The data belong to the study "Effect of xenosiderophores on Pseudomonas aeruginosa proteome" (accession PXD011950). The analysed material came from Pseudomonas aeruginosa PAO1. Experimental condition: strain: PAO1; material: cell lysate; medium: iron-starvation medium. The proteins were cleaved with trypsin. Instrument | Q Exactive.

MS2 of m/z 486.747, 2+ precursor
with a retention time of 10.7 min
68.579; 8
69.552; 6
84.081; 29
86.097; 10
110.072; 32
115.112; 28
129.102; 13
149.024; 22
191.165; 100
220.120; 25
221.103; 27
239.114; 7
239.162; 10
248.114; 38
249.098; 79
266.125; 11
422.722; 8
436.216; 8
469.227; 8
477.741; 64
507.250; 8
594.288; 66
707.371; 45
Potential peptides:
1. QHISASSSR, confident, 99%
Matched intensity: 57%
Bonds covered: 5 of 8
Source protein: Bacteriophytochrome (bphP, Q9HWR3)
Location: 541-549
Taxon: Pseudomonas aeruginosa
Measured neutral mass: 971.479 Da
Order not shown by the fragments: S6-R9
Peak identities: L/I immonium at 86.10, H immonium at 110.07, b2-H2O at 248.11, b2-NH3 at 249.10, b2 at 266.13, y8^2+ at 422.72, y4 at 436.22, precursor-H2O^2+ at 477.74, y5 at 507.25, y6 at 594.29, y7 at 707.37